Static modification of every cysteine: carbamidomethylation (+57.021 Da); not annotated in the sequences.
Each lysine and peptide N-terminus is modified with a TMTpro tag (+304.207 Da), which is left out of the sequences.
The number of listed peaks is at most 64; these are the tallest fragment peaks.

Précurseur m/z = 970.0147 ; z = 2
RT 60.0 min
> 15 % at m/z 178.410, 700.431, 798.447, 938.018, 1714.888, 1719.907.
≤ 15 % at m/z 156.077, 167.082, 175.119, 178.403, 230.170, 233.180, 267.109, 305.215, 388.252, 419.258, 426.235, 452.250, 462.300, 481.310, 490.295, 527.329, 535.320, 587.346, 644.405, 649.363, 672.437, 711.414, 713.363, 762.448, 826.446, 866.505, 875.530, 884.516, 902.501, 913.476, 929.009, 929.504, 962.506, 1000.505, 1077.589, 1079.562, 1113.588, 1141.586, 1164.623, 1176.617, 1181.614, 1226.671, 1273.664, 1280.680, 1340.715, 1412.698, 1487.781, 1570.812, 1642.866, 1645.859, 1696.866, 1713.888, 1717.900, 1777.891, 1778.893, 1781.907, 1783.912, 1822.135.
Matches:
1. M[Oxidation]FNIISDSPSPIAAR: near certain
Modifications: oxidation on M1; Molecular formula: C79[13C]7H140N20[15N]2O26S; Bonds covered: 10 of 14; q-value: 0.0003; Source protein: Ras GTPase-activating protein 1 (RASA1, P20936); Residues: 914-928; Species: Homo sapiens
Matched peaks: {"175.12": "y1+", "305.22": "intact tag", "452.25": "b1+", "527.33": "y5+", "535.32": "b2-CH4SO+", "649.36": "b3-CH4SO+", "711.41": "y7+", "713.36": "b3+", "762.45": "b4-CH4SO+", "798.45": "y8+", "826.45": "b4+", "875.53": "b5-CH4SO+", "913.48": "y9+", "938.02": "precursor-CH4SO++", "1000.51": "y10+", "1077.59": "b7-CH4SO+", "1113.59": "y11+", "1141.59": "b7+", "1164.62": "b8-CH4SO+", "1226.67": "y12+", "1340.72": "y13+", "1412.70": "b10+", "1487.78": "y14+"}

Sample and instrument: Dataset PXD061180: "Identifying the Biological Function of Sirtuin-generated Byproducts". Source organism: Homo sapiens. Sample conditions: strain: HCT116; material: cell lysate; extract: soluble fraction after 48-58 °C heat gradient; multiplexed treatments: water control, O-acetyl-ADP-ribose, ADP-ribose, nicotinamide, NAD, AMP (1 mM each). Protein cleavage by trypsin. Acquisition: HCD on Orbitrap Fusion Lumos.